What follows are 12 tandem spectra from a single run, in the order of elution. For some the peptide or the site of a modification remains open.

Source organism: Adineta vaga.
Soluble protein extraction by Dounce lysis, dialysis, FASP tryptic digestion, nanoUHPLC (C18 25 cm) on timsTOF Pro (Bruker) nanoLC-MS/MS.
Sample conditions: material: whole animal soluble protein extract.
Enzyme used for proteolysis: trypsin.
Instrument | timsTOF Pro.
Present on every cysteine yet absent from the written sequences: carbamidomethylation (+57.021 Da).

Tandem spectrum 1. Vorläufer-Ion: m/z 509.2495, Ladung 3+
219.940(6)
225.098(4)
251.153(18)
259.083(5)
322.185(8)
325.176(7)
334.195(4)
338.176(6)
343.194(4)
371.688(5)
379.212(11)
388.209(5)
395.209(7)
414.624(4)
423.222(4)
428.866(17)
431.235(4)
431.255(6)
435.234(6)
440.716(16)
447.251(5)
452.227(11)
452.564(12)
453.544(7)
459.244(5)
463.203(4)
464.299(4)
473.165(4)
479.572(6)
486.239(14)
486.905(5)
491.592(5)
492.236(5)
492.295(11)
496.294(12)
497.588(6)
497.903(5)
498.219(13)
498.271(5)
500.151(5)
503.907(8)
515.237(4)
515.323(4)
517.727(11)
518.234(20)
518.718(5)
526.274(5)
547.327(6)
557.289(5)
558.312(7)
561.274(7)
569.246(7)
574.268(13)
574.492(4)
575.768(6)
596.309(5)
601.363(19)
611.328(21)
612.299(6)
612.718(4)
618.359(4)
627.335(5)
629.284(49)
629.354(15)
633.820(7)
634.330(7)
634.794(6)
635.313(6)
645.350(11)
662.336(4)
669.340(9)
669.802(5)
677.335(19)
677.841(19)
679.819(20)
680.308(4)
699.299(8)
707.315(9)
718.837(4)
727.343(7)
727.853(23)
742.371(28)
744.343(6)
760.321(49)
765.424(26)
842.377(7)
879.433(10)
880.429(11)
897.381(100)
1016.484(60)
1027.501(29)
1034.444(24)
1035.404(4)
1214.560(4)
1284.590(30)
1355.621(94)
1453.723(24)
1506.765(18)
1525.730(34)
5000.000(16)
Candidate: AVAHLHHMDMAHR [very high, 99%]
Modifications: none
Theoretical neutral mass: 1524.7191 Da
Precursor mass error: +5.0 ppm
Identified fragments: [(379.21, "b4"), (388.21, "int HLH"), (428.87, "y10+++"), (464.30, "a5"), (492.30, "b5"), (517.73, "y8++"), (574.27, "y9++"), (601.36, "a6"), (629.28, "y5"), (629.35, "b6"), (669.80, "y11-NH3++"), (727.85, "y12++"), (760.32, "y6"), (897.38, "y7"), (1034.44, "y8"), (1214.56, "b11"), (1284.59, "y10"), (1355.62, "y11"), (1525.73, "precursor")]

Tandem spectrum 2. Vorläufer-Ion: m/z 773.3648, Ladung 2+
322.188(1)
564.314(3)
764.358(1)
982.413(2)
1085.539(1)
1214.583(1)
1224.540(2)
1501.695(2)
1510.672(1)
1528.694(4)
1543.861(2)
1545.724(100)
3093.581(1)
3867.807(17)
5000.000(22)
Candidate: QCQDIIDQFHNK [low, 60%] / none of these [low, 40%]
Identified fragments: [(764.36, "precursor-H2O++")]

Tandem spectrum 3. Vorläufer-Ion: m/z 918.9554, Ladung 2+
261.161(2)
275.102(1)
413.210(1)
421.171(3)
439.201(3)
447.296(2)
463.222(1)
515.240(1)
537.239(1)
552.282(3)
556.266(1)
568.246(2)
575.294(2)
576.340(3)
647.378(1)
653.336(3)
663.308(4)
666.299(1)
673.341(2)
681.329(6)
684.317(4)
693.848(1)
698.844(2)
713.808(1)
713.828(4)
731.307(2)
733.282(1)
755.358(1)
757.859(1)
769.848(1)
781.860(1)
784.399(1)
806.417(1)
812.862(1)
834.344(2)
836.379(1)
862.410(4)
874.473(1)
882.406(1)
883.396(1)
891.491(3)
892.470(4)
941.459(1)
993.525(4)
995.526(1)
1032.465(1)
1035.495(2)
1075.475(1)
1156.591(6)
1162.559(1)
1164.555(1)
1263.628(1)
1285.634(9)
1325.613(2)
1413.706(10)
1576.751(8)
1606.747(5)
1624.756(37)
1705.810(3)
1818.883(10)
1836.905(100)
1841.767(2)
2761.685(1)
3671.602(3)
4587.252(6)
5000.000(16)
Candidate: IFYQEYTSSAAEATKK [very high, 99%]
Modifications: none
Theoretical neutral mass: 1835.8941 Da
Precursor mass error: +1.1 ppm
Identified fragments: [(261.16, "b2"), (421.17, "int YQE"), (439.20, "int FYQ"), (447.30, "y4"), (552.28, "b4"), (568.25, "int FYQE"), (576.34, "y5"), (647.38, "y6"), (653.34, "a5"), (663.31, "b5-H2O"), (681.33, "b5"), (698.84, "y13-NH3++"), (862.41, "y15++"), (874.47, "y9-H2O"), (892.47, "y9"), (993.53, "y10"), (1032.47, "b8"), (1156.59, "y11"), (1285.63, "y12"), (1413.71, "y13"), (1576.75, "y14"), (1705.81, "y15-H2O"), (1836.91, "precursor")]

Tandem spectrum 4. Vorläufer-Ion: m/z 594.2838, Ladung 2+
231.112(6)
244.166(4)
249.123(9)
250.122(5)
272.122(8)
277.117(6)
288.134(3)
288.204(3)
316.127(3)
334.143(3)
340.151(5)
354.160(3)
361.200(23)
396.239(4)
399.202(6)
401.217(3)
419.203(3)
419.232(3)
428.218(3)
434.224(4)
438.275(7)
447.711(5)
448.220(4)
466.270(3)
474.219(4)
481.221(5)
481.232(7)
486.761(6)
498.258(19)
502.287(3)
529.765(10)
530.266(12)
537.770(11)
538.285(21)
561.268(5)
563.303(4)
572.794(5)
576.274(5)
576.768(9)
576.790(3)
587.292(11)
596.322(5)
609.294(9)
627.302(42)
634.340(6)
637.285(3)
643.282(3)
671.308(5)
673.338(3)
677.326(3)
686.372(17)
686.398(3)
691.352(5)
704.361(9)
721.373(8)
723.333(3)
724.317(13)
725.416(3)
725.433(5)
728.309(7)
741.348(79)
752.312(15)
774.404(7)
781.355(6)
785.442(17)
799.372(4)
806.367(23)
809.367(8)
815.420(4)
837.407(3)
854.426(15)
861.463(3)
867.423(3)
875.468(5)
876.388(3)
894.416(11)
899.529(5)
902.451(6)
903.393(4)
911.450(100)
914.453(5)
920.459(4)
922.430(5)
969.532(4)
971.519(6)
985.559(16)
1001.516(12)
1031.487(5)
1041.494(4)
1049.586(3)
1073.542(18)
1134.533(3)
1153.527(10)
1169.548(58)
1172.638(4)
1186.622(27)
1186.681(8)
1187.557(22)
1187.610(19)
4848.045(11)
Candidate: EFGLNEHWR [very high, 99%]
Modifications: none
Theoretical neutral mass: 1186.5520 Da
Precursor mass error: +0.9 ppm
Identified fragments: [(249.12, "a2"), (277.12, "b2"), (316.13, "b3-H2O"), (334.14, "b3"), (361.20, "y2"), (419.20, "y6-NH3++"), (447.71, "y7-NH3++"), (481.23, "y3-NH3"), (498.26, "y3"), (529.77, "y8++"), (530.27, "y8++ isotope"), (561.27, "b5"), (609.29, "y4-H2O"), (627.30, "y4"), (723.33, "y5-H2O"), (724.32, "y5-NH3"), (741.35, "y5"), (809.37, "b7-H2O"), (837.41, "y6-NH3"), (854.43, "y6"), (894.42, "y7-NH3"), (911.45, "y7"), (1041.49, "y8-NH3"), (1187.56, "precursor")]

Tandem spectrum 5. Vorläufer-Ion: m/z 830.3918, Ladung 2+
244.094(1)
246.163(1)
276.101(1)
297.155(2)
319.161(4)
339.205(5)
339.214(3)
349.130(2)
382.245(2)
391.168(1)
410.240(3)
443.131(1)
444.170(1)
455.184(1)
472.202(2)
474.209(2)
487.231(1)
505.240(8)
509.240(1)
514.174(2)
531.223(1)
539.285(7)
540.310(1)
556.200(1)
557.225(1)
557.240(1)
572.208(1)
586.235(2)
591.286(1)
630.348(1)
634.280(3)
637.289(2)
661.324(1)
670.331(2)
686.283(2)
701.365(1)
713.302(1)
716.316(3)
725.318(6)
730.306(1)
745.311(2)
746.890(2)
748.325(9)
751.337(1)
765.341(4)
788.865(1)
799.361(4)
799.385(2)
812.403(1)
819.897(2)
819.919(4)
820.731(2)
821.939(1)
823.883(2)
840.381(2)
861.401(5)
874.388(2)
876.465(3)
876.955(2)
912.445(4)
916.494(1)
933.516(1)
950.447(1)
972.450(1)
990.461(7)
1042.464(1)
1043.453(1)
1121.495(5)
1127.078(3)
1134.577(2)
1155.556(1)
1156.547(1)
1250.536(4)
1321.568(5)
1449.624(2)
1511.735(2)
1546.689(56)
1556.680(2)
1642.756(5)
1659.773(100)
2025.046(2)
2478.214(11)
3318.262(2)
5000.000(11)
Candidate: LPQAEMEINEWDGK [very high, 99%]
Modifications: none
Theoretical neutral mass: 1658.7610 Da
Precursor mass error: +4.8 ppm
Identified fragments: [(244.09, "int NE"), (297.16, "int PQA"), (319.16, "y3"), (339.21, "b3"), (382.25, "a4"), (410.24, "b4"), (487.23, "y4-H2O"), (505.24, "y4"), (539.29, "b5"), (557.24, "int PQAEM"), (634.28, "y5"), (670.33, "b6"), (686.28, "int PQAEME"), (716.32, "y12-H2O++"), (725.32, "y12++"), (730.31, "y6-H2O"), (748.33, "y6"), (765.34, "y13-NH3++"), (799.36, "b7"), (861.40, "y7"), (912.45, "b8"), (972.45, "y8-H2O"), (990.46, "y8"), (1121.50, "y9"), (1155.56, "b10"), (1250.54, "y10"), (1321.57, "y11"), (1449.62, "y12"), (1546.69, "y13"), (1659.77, "precursor")]

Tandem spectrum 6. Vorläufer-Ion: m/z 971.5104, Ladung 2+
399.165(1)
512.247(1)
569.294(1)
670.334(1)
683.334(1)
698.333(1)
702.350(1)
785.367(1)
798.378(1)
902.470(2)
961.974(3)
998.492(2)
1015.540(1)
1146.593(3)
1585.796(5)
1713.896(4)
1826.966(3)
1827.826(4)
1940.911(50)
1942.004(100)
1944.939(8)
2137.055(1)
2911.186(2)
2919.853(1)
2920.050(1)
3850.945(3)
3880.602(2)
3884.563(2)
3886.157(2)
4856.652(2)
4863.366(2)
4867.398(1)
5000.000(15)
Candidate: DIKPDNIMLSININGER [high, 90%]
Modifications: none
Theoretical neutral mass: 1940.9990 Da
Precursor mass error: +3.7 ppm
Identified fragments: [(569.29, "b5"), (683.33, "b6"), (702.35, "y6"), (902.47, "y8"), (1015.54, "y9"), (1146.59, "y10"), (1585.80, "y14"), (1713.90, "y15"), (1826.97, "y16"), (1942.00, "precursor")]

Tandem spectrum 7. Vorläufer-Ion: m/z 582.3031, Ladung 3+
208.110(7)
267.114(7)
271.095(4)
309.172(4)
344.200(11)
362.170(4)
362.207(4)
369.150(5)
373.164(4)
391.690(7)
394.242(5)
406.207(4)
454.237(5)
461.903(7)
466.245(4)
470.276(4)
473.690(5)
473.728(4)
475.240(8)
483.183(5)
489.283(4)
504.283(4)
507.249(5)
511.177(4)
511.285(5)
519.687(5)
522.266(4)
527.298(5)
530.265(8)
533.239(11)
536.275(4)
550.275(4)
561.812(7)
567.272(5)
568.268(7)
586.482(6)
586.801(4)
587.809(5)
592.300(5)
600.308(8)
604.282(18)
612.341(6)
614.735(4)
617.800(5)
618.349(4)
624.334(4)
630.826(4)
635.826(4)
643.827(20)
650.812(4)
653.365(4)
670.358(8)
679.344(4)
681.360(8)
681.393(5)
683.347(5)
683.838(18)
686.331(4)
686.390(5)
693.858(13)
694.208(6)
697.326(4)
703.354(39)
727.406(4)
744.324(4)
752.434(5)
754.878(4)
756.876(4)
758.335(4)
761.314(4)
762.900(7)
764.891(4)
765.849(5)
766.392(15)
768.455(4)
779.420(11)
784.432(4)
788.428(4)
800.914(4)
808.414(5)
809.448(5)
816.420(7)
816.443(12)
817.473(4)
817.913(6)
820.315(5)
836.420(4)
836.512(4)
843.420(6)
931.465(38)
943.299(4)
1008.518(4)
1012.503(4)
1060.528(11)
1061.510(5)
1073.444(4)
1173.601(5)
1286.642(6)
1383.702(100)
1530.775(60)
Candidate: TLFPNLQELVDHYR [high, 90%] / TLFPNLQEVLDHYR [very low, 5%]
The order of two neighbouring residues is in doubt.
Modifications: none
Theoretical neutral mass: 1743.8944 Da
Precursor mass error: -4.0 ppm
Identified fragments, taking the likeliest candidate: [(344.20, "b3-H2O"), (362.21, "b3"), (461.90, "y11+++"), (475.24, "y3"), (530.27, "y8++"), (586.80, "y9++"), (643.83, "y10++"), (683.35, "y11-H2O++"), (683.84, "y11-NH3++"), (686.39, "b6"), (756.88, "y12-H2O++"), (931.47, "y7"), (1286.64, "y10"), (1383.70, "y11"), (1530.78, "y12")]

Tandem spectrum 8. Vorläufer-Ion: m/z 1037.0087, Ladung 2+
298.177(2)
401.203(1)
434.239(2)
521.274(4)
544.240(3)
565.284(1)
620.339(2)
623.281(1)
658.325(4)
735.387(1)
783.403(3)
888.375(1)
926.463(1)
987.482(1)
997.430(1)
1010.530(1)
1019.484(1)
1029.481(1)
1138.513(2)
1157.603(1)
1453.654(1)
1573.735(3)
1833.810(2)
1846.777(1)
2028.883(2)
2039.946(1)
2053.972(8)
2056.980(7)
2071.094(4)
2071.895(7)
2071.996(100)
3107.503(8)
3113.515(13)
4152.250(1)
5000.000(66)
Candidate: TPVSCIEEFNLYVSTWK [high, 90%]
Modifications: only the fixed ones
Theoretical neutral mass: 2071.9925 Da
Precursor mass error: +5.0 ppm
Identified fragments: [(298.18, "b3"), (434.24, "y3"), (521.27, "y4"), (620.34, "y5"), (658.33, "b6"), (783.40, "y6"), (1010.53, "y8"), (1157.60, "y9"), (1453.65, "b12")]

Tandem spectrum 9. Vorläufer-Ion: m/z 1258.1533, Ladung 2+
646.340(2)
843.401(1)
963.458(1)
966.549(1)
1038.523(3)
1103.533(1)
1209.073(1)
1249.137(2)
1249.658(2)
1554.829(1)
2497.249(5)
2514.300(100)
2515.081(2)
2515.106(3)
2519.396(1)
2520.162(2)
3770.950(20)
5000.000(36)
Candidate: HFFLTTNPLNLLASNEQLDEAK [low, 60%] / none of these [low, 40%]
Identified fragments: [(646.34, "b5"), (843.40, "b7-H2O"), (1249.14, "precursor-H2O++")]

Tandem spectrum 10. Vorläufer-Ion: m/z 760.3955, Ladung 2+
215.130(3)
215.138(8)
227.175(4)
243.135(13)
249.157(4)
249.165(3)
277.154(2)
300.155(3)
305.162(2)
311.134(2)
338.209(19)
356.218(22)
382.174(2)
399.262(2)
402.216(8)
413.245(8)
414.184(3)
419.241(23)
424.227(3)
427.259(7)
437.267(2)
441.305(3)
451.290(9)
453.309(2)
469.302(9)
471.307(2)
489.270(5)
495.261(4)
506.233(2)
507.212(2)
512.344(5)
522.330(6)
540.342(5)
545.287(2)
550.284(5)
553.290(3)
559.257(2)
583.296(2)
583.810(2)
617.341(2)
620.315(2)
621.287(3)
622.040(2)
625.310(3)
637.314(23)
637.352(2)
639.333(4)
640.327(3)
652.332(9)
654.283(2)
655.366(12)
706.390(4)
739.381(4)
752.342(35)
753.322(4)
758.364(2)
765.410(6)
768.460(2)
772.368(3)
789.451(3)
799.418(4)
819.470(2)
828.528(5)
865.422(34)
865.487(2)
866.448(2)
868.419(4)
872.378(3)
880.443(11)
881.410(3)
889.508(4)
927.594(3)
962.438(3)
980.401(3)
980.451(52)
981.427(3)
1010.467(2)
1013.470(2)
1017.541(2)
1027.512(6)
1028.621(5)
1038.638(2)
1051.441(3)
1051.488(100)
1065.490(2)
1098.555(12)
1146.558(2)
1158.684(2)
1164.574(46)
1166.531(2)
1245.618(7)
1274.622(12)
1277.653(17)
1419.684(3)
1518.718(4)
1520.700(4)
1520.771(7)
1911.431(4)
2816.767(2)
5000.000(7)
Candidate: ELLLADLDSMPFR [very high, 99%]
Modifications: none
Theoretical neutral mass: 1518.7752 Da
Precursor mass error: +0.8 ppm
Identified fragments: [(215.14, "a2"), (227.18, "int LL"), (243.14, "b2"), (300.16, "int LAD"), (305.16, "y2-NH3"), (338.21, "b3-H2O"), (356.22, "b3"), (402.22, "y3-NH3"), (419.24, "y3"), (441.31, "a4"), (451.29, "b4-H2O"), (469.30, "b4"), (512.34, "a5"), (522.33, "b5-H2O"), (540.34, "b5"), (550.28, "y4"), (637.31, "y5"), (637.35, "b6-H2O"), (639.33, "y11++"), (655.37, "b6"), (752.34, "y6"), (865.42, "y7"), (962.44, "y8-H2O"), (980.45, "y8"), (1051.49, "y9"), (1146.56, "y10-H2O"), (1164.57, "y10"), (1277.65, "y11")]

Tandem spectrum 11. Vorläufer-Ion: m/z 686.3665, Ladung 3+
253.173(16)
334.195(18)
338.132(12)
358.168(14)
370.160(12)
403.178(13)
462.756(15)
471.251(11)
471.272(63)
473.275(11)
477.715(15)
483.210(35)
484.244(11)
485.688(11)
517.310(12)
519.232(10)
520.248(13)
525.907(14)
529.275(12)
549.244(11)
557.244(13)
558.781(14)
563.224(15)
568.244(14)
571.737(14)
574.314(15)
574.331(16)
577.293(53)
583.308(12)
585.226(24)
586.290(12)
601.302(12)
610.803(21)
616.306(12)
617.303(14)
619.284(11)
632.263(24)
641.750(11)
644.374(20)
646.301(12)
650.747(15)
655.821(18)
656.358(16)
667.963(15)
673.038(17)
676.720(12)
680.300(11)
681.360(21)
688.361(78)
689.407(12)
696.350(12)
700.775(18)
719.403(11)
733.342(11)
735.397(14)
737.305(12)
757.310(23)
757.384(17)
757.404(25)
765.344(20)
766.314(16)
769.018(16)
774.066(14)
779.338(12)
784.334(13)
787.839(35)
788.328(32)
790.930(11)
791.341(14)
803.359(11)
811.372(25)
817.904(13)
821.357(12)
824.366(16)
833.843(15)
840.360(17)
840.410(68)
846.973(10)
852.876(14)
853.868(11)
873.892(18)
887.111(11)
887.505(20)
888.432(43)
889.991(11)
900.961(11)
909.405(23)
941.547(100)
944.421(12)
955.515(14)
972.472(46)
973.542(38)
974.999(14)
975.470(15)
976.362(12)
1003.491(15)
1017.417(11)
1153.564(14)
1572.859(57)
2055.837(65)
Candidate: LDEIGSPQYLPSIQDILR [high, 90%]
Modifications: none
Theoretical neutral mass: 2056.0841 Da
Precursor mass error: -3.1 ppm
Identified fragments: [(358.17, "b3"), (462.76, "y8-NH3++"), (471.25, "b4"), (471.27, "y8++"), (644.37, "y5"), (840.41, "b8"), (941.55, "y8"), (1003.49, "b9")]

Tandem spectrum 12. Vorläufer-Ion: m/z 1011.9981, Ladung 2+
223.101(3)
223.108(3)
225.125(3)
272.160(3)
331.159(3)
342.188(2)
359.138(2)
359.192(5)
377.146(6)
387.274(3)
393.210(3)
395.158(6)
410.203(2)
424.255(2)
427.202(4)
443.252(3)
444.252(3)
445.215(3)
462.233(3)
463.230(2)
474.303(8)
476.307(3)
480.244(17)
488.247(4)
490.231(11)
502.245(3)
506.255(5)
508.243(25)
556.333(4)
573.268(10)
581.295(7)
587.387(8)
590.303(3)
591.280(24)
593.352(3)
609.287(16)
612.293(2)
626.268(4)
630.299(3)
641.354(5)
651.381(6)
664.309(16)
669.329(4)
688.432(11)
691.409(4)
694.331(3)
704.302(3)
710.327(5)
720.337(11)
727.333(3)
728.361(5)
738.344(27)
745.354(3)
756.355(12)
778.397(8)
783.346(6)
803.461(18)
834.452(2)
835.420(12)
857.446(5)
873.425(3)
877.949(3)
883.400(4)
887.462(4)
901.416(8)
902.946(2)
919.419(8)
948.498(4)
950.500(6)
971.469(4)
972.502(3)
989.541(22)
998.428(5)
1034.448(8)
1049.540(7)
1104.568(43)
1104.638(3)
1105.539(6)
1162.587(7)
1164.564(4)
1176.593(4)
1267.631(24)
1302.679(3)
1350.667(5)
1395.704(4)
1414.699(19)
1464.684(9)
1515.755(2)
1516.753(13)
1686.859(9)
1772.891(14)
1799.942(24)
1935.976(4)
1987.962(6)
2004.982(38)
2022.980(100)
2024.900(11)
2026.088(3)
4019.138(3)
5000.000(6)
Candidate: SYSGLTFYDWDTLSLVR [very high, 99%]
Modifications: none
Theoretical neutral mass: 2021.9735 Da
Precursor mass error: +4.0 ppm
Identified fragments: [(223.11, "a2"), (272.16, "int GLT"), (359.19, "int SGLT"), (377.15, "b4-H2O"), (387.27, "y3"), (395.16, "b4"), (474.30, "y4"), (480.24, "a5"), (490.23, "b5-H2O"), (508.24, "b5"), (581.30, "a6"), (587.39, "y5"), (591.28, "b6-H2O"), (609.29, "b6"), (688.43, "y6"), (728.36, "a7"), (738.34, "b7-H2O"), (756.36, "b7"), (803.46, "y7"), (877.95, "y15-H2O++"), (901.42, "b8-H2O"), (919.42, "b8"), (989.54, "y8"), (1034.45, "b9"), (1104.57, "y9"), (1267.63, "y10"), (1414.70, "y11"), (1515.76, "y12"), (1772.89, "y15"), (2022.98, "precursor")]